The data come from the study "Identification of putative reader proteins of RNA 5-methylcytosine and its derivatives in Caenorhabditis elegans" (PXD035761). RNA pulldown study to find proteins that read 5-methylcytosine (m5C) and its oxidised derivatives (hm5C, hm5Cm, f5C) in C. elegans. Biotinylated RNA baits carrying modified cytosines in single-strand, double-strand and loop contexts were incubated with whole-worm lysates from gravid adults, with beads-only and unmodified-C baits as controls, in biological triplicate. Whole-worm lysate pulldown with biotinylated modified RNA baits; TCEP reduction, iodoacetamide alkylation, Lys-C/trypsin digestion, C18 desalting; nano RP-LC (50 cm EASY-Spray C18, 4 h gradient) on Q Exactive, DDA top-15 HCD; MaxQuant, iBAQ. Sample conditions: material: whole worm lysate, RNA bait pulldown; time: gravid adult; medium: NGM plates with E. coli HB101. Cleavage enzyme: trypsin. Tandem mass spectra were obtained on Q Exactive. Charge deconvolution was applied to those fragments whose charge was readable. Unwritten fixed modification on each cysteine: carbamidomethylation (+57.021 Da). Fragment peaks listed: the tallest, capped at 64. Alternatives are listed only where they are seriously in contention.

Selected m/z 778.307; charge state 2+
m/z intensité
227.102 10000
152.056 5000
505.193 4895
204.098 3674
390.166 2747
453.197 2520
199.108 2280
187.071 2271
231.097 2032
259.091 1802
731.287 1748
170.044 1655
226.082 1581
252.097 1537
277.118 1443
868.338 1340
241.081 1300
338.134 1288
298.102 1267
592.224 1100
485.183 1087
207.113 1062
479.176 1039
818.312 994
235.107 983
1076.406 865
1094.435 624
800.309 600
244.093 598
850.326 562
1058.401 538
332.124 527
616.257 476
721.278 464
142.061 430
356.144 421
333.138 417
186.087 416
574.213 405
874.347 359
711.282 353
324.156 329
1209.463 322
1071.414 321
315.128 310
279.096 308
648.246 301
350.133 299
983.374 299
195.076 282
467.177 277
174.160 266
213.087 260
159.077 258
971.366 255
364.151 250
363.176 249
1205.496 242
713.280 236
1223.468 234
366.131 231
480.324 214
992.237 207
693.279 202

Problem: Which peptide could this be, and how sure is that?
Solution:
#1 EEPEPEYDSFENA - 0.99

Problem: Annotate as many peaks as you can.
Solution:
mz,ion
505.193,internal-PEYD
204.098,y2
390.166,internal-PEY
453.197,internal-EPEP
187.071,y2-17
231.097,a2
259.091,b2
731.287,internal-PEPEYD
241.081,b2-18
338.134,b3-18
592.224,internal-PEYDS
485.183,b4
479.176,internal-DSFE
1076.406,b9
1058.401,b9-18
332.124,internal-DSF-18
616.257,internal-PEPEY
356.144,b3
333.138,y3
186.087,y2-18
874.347,b7
711.282,b6
324.156,internal-PEP
1071.414,y9
315.128,y3-18
350.133,internal-DSF
467.177,b4-18
971.366,b8-18
364.151,internal-SFE
1223.468,b10
366.131,internal-YDS
693.279,b6-18

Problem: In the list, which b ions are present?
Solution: b2, b3, b4, b6, b7, b9 and b10.

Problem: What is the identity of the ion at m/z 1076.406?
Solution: m/z 1076.406 is labelled b9, which refers to the first 9 residues (EEPEPEYDS), charge 1+.

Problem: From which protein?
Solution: Nucleic acid-binding, OB-fold protein (CELE_D1007.8, Q9TXQ8), residues 247 to 259.

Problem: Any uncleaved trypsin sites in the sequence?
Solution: No missed cleavages.